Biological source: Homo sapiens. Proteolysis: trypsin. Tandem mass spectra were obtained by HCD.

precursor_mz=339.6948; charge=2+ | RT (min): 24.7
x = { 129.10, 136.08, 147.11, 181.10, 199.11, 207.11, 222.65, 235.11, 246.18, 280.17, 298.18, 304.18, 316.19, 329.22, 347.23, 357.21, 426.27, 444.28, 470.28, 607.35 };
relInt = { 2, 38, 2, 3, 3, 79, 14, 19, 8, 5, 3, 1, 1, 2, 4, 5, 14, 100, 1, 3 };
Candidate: AYPTVK, 99%
PTMs: none
Chemical formula: C32H51N7O9
Matched intensity: 98%
Backbone bonds with an ion: 5 of 5
From protein: DnaJ homolog subfamily C member 10 (DNAJC10, Q8IXB1)
Measured neutral mass: 677.375 Da
Order not shown by the fragments: none
What each peak is: y1-18 = 129.10; imm(Y) = 136.08; y1 = 147.11; internal PT-18 = 181.10; internal PT = 199.11; a2 = 207.11; y4^2+ = 222.65; b2 = 235.11; y2 = 246.18; internal PTV-18 = 280.17; internal PTV = 298.18; y5^2+ = 304.18; y3-18 = 329.22; y3 = 347.23; y4-18 = 426.27; y4 = 444.28; y5 = 607.35